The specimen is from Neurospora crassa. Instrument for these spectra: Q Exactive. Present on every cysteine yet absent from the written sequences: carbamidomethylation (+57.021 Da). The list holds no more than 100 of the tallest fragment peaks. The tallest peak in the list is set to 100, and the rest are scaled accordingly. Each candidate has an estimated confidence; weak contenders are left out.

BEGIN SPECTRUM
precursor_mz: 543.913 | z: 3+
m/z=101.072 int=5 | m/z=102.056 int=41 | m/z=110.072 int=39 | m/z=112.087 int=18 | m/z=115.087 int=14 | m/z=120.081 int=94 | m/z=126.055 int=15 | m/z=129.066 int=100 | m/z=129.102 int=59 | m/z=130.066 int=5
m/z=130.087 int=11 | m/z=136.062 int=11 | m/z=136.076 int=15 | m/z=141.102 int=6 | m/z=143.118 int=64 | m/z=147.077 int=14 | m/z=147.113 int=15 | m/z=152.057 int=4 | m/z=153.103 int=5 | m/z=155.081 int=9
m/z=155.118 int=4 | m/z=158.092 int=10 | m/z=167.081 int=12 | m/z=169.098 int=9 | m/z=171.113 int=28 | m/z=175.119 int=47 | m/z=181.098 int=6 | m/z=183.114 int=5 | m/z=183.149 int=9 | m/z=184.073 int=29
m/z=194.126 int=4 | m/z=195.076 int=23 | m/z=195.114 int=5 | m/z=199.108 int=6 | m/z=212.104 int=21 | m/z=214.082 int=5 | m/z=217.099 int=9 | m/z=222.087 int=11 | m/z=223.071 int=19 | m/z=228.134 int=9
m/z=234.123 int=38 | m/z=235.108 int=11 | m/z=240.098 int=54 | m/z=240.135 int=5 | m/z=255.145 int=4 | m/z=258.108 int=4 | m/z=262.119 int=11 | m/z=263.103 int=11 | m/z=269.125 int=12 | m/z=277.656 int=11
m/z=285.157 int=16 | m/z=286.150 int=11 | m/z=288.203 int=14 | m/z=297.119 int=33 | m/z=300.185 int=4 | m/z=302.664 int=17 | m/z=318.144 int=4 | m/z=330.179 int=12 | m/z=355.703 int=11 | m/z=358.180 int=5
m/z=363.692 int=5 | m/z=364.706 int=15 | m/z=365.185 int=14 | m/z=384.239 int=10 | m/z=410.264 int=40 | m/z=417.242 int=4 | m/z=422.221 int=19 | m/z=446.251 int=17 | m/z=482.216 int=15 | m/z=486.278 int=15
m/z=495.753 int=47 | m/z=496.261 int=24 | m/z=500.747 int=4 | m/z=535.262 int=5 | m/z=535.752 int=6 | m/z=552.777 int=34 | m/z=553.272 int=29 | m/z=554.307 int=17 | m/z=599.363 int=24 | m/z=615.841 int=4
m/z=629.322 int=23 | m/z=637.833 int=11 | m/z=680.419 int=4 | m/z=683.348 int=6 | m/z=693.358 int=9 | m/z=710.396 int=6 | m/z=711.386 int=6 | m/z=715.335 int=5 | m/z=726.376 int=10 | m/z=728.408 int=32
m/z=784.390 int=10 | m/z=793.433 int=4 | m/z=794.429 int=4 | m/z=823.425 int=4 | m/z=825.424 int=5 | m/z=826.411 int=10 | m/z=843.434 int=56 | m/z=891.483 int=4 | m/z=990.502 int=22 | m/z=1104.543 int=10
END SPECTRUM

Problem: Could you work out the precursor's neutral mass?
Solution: 1628.717 Da, where the mass equals 3 times (m/z − 1.00728).

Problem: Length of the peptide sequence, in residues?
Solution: Number of residues: 13.

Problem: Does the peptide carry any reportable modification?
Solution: Yes, this peptide carries phosphorylation on S12.

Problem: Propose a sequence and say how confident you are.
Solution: EQGLNFDELRNS[Phospho]K (prob. 99%)

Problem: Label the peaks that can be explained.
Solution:
147.113 → y1
826.411 → y6
258.108 → b2
129.102 → y1-H2O
130.087 → y1-NH3
330.179 → y3-H3PO4
486.278 → y4-H3PO4
599.363 → y5-H3PO4
300.185 → y5-H3PO4++
728.408 → y6-H3PO4
364.706 → y6-H3PO4++
843.434 → y7-H3PO4
422.221 → y7-H3PO4++
990.502 → y8-H3PO4
495.753 → y8-H3PO4++
535.752 → y8-H2O++
1104.543 → y9-H3PO4
552.777 → y9-H3PO4++
637.833 → y11-H3PO4++
240.098 → b2-H2O
297.119 → b3-H2O
102.056 → a1
285.157 → internal-GLN
384.239 → internal-LRN
101.072 → Imm-Q
112.087 → Imm-R-NH3
120.081 → Imm-F
496.261 → y8-H3PO4++ iso1
553.272 → y9-H3PO4++ iso1

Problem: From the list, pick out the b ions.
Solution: b2.

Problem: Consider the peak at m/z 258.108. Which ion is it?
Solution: Peak at m/z 258.108, assigned b2: the first 2 residues (EQ), charge 1+.